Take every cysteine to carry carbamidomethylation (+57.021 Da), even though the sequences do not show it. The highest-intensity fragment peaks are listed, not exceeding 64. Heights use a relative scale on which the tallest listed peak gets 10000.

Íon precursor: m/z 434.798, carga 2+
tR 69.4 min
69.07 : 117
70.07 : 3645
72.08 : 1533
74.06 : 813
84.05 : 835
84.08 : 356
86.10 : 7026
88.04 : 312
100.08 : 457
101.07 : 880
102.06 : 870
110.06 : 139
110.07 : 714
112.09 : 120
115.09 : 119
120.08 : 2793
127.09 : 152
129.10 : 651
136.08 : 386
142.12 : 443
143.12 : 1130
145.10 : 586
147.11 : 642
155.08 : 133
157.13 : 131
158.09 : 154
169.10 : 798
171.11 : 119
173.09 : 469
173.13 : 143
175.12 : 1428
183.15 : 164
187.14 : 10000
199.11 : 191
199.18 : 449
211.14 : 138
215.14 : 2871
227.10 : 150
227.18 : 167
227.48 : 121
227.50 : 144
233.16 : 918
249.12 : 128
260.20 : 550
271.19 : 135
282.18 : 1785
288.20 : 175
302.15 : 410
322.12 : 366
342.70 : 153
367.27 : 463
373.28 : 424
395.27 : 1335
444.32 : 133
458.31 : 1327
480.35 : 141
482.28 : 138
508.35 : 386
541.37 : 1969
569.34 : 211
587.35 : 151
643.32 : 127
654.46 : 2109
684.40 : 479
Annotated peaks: 147.11 = y_1+ +K, 260.20 = y_2+ +L, 373.28 = y_3+ +L, 444.32 = y_4+ +A, 541.37 = y_5+ +P, 271.19 = y_5++, 654.46 = y_6+ +L, 215.14 = b_2+ +TI, 129.10 = y_1-H2O+, 74.06 = a_1+, 187.14 = a_2+, 169.10 = int(PA), 183.15 = int(LP-CO), 199.18 = int(IL-CO), 211.14 = int(LP), 227.18 = int(IL), 282.18 = int(LPA), 395.27 = int(ILPA), 70.07 = P immonium, 84.08 = K-NH3 immonium, 86.10 = L/I immonium
Interpretation: TILPALLK
Confidence in the match: 99%
Runners-up: none in contention
Molecular formula: C42H77N9O10
Monoisotopic mass: 867.5793 Da
Matched intensity: 64%
Bonds covered: 6 of 7
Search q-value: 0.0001
Source protein: Serine/threonine protein kinase (MXAN_7208, Q1CWA2)
Protein positions: 48-55
Precursor neutral mass: 867.581 Da
Order not fixed by the main ion series: T1-I2

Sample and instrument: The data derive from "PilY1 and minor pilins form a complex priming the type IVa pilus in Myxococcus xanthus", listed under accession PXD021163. The biological source of the sample is Myxococcus xanthus DK 1622. Experimental condition: strain: DK1622 derivative. Protease used: trypsin. Which instrument? Q Exactive.